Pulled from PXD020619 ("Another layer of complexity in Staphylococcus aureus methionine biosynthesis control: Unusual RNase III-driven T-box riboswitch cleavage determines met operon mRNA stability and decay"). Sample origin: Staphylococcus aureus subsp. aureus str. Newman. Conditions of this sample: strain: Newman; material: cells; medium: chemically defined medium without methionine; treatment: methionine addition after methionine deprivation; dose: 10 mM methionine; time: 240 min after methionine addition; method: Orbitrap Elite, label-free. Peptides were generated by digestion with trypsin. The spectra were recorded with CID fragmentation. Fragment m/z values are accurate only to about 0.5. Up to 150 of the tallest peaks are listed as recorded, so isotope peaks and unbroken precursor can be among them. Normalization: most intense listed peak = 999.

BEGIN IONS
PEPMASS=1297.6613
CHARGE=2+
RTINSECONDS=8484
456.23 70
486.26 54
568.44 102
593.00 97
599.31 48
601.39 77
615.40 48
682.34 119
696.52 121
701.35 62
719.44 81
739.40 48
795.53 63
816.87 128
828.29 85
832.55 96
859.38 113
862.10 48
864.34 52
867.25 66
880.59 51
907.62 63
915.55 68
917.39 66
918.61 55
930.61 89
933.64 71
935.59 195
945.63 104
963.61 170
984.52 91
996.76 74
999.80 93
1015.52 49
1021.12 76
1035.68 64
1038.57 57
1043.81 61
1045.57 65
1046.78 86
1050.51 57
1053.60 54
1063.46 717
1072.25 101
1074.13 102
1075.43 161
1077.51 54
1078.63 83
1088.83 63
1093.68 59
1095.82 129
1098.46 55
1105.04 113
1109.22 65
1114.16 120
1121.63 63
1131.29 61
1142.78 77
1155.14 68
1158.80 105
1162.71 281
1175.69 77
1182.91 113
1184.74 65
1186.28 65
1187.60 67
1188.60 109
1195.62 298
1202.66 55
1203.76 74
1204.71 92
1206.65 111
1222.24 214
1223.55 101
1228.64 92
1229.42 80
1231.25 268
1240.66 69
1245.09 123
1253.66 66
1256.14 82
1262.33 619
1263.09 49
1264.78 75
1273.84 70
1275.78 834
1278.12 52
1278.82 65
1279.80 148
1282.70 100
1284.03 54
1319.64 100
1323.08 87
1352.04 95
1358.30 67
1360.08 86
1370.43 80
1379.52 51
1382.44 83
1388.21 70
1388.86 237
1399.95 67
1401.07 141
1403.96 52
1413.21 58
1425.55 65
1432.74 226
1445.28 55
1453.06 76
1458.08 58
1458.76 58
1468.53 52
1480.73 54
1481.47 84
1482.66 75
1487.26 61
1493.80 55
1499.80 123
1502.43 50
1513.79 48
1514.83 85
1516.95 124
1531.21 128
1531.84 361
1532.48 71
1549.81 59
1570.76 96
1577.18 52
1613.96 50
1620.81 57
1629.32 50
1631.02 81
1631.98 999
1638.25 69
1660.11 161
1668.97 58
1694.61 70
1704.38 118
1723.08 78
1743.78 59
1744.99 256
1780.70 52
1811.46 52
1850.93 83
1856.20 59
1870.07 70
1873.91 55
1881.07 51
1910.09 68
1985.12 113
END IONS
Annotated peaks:
  832.55 b7-H2O
  935.59 y8 or a8
  945.63 b8-H2O
  963.61 b8
  1045.57 y9-H2O
  1050.51 a9
  1063.46 y9
  1075.43 y18 2+
  1078.63 b9
  1114.16 b19 2+
  1162.71 y10
  1188.60 b10-H2O
  1206.65 b10
  1231.25 b21 2+
  1275.78 y11
  1319.64 b11
  1388.86 y12
  1432.74 b12
  1513.79 b13-H2O
  1514.83 b13-NH3
  1516.95 y13
  1531.84 b13
  1613.96 y14-H2O
  1631.98 y14
  1660.11 b14
  1744.99 y15
  1870.07 b16
  1985.12 b17
Best candidate: MSQVFQEIN[Deamidated]QIIVKPLDEIYAD
ID confidence: secure
Runners-up: none in contention
Mods: deamidation on N9; Calculated mass: 2593.2986 Da; Error: +3.7 ppm; Matched intensity: 38%; Backbone bonds with an ion: 13 of 21; Protein: UPF0342 protein NWMN_1737 (NWMN_1737, A6QI27); Location: 93-114; Observed mass: 2593.308 Da